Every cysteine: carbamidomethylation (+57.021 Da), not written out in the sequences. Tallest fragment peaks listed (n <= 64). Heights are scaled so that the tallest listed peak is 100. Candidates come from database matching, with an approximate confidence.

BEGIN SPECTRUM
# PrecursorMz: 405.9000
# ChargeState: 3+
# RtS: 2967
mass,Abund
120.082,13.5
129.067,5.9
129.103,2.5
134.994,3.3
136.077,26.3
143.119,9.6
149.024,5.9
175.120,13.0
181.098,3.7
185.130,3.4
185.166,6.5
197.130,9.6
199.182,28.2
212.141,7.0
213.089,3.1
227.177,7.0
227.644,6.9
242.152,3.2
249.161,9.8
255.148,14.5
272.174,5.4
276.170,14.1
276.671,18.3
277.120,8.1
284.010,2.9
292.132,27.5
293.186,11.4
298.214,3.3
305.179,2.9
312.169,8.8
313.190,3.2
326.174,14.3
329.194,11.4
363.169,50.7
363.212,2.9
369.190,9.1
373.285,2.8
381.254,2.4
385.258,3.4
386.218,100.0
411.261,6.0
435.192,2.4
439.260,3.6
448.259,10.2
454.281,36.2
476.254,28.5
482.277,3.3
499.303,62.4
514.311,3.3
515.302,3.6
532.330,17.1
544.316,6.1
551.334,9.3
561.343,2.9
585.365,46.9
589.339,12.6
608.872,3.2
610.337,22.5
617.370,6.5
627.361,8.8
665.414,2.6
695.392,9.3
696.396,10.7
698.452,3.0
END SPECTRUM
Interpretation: YQALLQLGGPR
How sure: 90%
PTMs: none | Calculated monoisotopic mass: 1214.6772 Da | Precursor mass error: +0.8 ppm | Intensity explained: 58% | Bond coverage: 9 of 10 | Protein: Dynein axonemal assembly factor 19 (DNAAF19, Q8IW40) | Location: 120-130 | Measured neutral mass: 1214.678 Da | Order not fixed by the main ion series: Y1-Q2
Fragment assignments:
mz,ion
136.077,Imm-Y
175.120,y1
185.130,int AL
199.182,int LL-CO
227.177,int LL
242.152,int LQ
255.148,y2-NH3
272.174,y2
292.132,b2
298.214,int ALL
312.169,y3-NH3
313.190,int QAL
329.194,y3
363.169,b3
369.190,y4-NH3
386.218,y4
448.259,a4
476.254,b4
482.277,y5-NH3
499.303,y5
561.343,a5
589.339,b5
610.337,y6-NH3
627.361,y6

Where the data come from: Source species: Homo sapiens. The peptides come from proteins digested with trypsin. The experiment used HCD for fragmentation.